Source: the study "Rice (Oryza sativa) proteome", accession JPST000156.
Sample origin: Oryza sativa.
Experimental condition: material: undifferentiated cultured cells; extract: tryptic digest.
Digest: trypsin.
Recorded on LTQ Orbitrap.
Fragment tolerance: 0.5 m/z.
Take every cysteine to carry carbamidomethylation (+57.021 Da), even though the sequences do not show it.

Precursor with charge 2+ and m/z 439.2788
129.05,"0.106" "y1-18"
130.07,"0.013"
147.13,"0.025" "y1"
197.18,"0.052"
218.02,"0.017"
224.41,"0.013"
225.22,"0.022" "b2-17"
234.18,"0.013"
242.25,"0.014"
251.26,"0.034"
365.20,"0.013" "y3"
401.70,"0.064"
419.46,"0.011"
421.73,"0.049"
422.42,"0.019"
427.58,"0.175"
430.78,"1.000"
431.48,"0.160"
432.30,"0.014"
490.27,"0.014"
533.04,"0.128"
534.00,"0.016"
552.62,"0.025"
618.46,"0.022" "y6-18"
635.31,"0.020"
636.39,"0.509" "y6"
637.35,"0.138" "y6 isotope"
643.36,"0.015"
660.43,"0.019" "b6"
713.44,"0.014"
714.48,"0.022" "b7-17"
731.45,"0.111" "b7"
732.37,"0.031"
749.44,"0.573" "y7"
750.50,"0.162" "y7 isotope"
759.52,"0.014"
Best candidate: KIGTLFAK
Confidence in the match: almost certain, 99%
Modified residues: none
Elemental formula: C42H72N10O10
Mass error: -0.3 ppm
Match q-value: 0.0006